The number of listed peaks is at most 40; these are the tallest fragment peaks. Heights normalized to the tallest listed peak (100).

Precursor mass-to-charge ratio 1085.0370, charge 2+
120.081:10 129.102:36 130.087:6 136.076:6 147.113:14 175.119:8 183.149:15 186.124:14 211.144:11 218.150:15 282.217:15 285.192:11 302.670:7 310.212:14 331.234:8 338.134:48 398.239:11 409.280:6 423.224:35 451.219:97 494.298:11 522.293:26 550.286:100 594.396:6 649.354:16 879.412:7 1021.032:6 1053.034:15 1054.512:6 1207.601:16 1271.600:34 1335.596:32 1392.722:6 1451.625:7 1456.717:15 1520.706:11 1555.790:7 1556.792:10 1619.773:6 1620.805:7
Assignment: [-17.0265]-QEPLVVGKPSTFM[+15.9949]M[+15.9949]DYLAK - 0.99
Elemental formula: C98H153N21O30S2
Calculated monoisotopic mass: 2168.0534 Da
Precursor error: +2.8 ppm
Backbone bonds with an ion: 9 of 18
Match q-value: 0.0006
Protein: phosphoglycolate phosphatase (LOC100836828, I1IZ52)
Position in protein: 271-289
Taxon: Brachypodium distachyon
Fragment annotation: 120.081 imm F, 129.102 y_1-H2O, 130.087 y_1-NH3, 136.076 imm Y, 147.113 y_1, 183.149 int PL-CO, 186.124 int GK, 211.144 int PL, 218.150 y_2, 285.192 int VGK, 310.212 int PLV, 331.234 y_3, 338.134 b_3, 409.280 int PLVV, 423.224 a_4, 451.219 b_4, 494.298 y_4, 522.293 a_5, 550.286 b_5, 594.396 int PLVVGK, 649.354 b_6, 1053.034 precursor-CH4SO++, 1271.600 y_11-CH4SO, 1335.596 y_11, 1456.717 y_13-CH4SO, 1520.706 y_13, 1555.790 y_14-CH4SO, 1556.792 y_14-CH4SO 13C, 1619.773 y_14

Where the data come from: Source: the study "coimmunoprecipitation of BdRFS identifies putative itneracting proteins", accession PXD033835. Taxon: Brachypodium distachyon. Sample conditions: material: leaf; health: healthy; extract: co-immunoprecipitation eluate, in-gel trypsin digest. The peptides result from digestion with trypsin. Fragmentation by HCD; spectra measured on Q Exactive HF.